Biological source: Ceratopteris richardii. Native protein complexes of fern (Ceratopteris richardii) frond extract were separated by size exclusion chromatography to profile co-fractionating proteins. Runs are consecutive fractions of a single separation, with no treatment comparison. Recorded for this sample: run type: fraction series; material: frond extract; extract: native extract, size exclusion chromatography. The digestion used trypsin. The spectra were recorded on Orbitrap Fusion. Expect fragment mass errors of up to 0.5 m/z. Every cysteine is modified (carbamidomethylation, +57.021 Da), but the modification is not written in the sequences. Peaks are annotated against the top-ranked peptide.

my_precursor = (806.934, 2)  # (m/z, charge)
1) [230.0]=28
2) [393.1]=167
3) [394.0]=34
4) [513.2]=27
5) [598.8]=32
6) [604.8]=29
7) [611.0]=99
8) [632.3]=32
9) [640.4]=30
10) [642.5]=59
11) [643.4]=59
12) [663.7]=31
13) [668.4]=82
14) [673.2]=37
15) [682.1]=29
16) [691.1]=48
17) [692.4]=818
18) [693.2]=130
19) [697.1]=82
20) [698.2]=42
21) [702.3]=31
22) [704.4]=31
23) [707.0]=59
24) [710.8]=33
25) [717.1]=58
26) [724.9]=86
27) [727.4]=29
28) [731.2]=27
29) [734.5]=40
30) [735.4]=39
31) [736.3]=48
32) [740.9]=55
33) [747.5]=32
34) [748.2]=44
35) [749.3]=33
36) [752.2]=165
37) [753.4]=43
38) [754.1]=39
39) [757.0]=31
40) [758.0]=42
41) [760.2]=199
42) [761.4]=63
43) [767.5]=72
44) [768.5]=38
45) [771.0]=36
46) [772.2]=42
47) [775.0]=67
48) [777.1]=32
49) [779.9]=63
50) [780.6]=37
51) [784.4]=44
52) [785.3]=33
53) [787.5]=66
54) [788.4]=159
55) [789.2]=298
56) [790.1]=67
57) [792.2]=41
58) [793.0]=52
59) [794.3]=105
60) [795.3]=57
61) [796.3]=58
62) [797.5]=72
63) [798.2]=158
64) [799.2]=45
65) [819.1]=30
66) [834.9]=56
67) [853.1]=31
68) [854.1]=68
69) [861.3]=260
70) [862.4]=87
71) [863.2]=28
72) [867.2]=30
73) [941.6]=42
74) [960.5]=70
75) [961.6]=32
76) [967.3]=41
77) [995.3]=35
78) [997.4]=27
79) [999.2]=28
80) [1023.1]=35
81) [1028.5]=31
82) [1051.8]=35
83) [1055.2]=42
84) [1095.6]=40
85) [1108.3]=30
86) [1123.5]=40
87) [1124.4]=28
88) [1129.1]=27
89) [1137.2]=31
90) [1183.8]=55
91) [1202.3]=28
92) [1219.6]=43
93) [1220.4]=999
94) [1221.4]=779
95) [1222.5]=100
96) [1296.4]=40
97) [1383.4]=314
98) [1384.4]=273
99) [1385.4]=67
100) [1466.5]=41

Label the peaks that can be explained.
760.2 is y8, 861.3 is y9 +T, 960.5 is y10 +V, 1123.5 is y11 +Y, 1220.4 is y12 +P, 611.0 is y12 2+, 1383.4 is y13 +Y, 692.4 is y13 2+, 230.0 is b2 +TQ, 393.1 is b3 +Y, 752.2 is b6 +PYV, 997.4 is b9 +TGS, 1296.4 is b12 +SVL, 1466.5 is b14 +GI, 394.0 is b3 M+1, 753.4 is b6 M+1, 862.4 is y9 M+1, 961.6 is y10 M+1, 1124.4 is y11 M+1, 1221.4 is y12 M+1, 1384.4 is y13 M+1

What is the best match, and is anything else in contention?
TQYPYVTGSSVLGIK
Confidence: 99%

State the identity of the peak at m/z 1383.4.
The signal at m/z 1383.4 is annotated y13: the last 13 residues (YPYVTGSSVLGIK), charge 1+.